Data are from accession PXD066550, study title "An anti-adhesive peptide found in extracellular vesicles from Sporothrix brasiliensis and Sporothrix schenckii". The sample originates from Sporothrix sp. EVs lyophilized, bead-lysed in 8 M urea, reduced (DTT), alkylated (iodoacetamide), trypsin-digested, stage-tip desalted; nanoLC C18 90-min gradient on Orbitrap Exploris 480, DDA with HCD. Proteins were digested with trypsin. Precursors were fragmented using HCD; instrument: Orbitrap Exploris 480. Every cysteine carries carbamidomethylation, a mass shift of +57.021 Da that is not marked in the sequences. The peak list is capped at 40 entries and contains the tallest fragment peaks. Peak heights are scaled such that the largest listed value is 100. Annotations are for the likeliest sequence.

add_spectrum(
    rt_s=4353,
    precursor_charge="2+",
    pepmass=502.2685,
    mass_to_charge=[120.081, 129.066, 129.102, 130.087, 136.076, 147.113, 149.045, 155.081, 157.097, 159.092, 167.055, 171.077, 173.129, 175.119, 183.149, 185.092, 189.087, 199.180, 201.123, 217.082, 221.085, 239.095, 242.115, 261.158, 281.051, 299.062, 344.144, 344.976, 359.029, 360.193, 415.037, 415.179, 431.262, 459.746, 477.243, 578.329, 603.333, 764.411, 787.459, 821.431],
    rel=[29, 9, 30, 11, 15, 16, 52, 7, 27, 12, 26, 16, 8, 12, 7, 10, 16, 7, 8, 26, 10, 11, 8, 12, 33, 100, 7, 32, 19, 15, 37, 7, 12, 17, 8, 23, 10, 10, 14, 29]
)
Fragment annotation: y1 = 147.11, y5 = 603.33, y7 = 787.46, b2 = 217.08, y1-H2O = 129.10, y1-NH3 = 130.09, a2 = 189.09
Proposed sequence: TDALDDLLK
Reliability: highly likely
Modified residues: none; Elemental formula: C43H74N10O17; Theoretical neutral mass: 1002.5233 Da; Error: -0.9 ppm; Order not fixed by the main ion series: T1-D2, A3-L4, D5-L8